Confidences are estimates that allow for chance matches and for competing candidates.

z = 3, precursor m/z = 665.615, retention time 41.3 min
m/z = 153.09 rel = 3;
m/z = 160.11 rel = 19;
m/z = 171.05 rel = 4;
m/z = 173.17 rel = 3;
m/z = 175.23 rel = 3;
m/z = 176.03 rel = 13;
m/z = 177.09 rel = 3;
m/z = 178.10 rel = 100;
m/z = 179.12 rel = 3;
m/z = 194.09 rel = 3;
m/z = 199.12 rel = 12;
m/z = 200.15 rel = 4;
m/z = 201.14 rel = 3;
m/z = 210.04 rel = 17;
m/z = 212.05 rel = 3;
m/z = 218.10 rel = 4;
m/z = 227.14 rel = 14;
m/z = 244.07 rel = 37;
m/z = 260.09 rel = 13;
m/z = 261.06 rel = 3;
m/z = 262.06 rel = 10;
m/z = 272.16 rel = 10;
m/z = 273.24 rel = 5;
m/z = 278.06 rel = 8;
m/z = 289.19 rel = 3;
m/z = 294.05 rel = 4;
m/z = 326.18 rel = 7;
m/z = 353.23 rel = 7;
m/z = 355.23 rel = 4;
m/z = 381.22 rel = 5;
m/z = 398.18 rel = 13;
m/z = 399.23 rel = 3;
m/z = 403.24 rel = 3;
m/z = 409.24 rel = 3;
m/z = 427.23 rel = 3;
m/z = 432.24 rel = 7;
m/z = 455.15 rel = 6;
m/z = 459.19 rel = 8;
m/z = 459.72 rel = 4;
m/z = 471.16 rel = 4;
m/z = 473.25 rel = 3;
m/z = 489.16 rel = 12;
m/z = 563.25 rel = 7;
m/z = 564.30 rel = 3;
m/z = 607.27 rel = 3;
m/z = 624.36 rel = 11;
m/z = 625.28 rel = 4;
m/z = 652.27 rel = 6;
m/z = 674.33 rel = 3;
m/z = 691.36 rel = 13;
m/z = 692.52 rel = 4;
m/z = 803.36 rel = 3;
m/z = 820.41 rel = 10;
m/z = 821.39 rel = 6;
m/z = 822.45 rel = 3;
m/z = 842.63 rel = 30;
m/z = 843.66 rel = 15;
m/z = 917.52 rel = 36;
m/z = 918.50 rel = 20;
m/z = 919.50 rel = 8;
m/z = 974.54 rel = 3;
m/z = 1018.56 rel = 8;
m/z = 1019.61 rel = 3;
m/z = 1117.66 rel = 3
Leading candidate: (+57.02)-VDC(+57.02)GYPEVTPEQC(+57.02)NNR
Confidence in the match: very likely, 85%
Modifications: carbamidomethylation on the N-terminus, carbamidomethylation on C3 and carbamidomethylation on C13; Formula: C80H123N25O31S2; Theoretical neutral mass: 1993.8258 Da; Share of listed intensity explained: 33%; Cleavages seen: 13 of 15; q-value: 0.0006; Order not fixed by the main ion series: V1-D2, P6-E7
Peak labels: 175.23: y1; 289.19: y2; 403.24: y3; 563.25: y4; 691.36: y5; 820.41: y6; 917.52: y7; 1018.56: y8; 1117.66: y9; 272.16: b2; 432.24: b3; 489.16: b4; 652.27: b5; 674.33: y5-NH3; 803.36: y6-NH3; 244.07: a2; 564.30: y4 isotope; 692.52: y5 isotope; 821.39: y6 isotope; 918.50: y7 isotope; 1019.61: y8 isotope

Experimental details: Digested with trypsin. Fragmentation method: HCD. Fragment m/z values are accurate only to about 0.5.